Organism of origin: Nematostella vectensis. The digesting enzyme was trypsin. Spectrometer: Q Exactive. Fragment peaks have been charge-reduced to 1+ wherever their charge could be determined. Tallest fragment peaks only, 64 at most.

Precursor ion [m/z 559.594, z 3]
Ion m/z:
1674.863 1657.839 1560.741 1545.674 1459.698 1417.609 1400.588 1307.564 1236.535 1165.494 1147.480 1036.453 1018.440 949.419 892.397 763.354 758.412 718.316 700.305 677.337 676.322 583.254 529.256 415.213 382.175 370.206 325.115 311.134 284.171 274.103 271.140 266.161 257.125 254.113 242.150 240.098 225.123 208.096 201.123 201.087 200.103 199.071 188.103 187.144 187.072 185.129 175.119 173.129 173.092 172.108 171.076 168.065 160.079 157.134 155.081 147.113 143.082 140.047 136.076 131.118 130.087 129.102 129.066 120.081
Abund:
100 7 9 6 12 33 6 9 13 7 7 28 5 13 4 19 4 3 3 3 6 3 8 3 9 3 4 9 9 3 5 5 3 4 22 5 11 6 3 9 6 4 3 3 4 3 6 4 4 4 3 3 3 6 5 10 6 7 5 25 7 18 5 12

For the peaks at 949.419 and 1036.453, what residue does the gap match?
Peak-to-peak difference 87.034; matches serine (S), residue mass 87.032.

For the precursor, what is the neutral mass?
First m/z − 1.00728, then × 3: 1675.760 Da.

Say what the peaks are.
147.113 y1 | 284.171 y2 | 415.213 y3 | 529.256 y4 | 676.322 y5 | 763.354 y6 | 892.397 y7 | 949.419 y8 | 1036.453 y9 | 1165.494 y10 | 583.254 y10 2+ | 1236.535 y11 | 1307.564 y12 | 718.316 y13 2+ | 242.150 b2 | 370.206 b3 | 129.102 y1-H2O | 130.087 y1-NH3 | 266.161 y2-H2O | 1018.440 y9-H2O | 1147.480 y10-H2O | 1417.609 y13-H2O | 1545.674 y14-H2O | 225.123 b2-NH3 | 143.082 internal-AA | 172.108 internal-QA-CO | 173.092 internal-AE-CO | 187.072 internal-GE | 200.103 internal-QA | 201.087 internal-AE | 257.125 internal-QQ | 271.140 internal-QAA | 274.103 internal-ESG | 120.081 imm F

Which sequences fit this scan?
LQQAAESGESFNMHK, probability 0.99

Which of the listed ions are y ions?
y1, y2, y3, y4, y5, y6, y7, y8, y9, y10, y11, y12 and y13.

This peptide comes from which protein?
Uncharacterized protein (NEMVEDRAFT_v1g114170, A7SDE3), residues 125 to 139.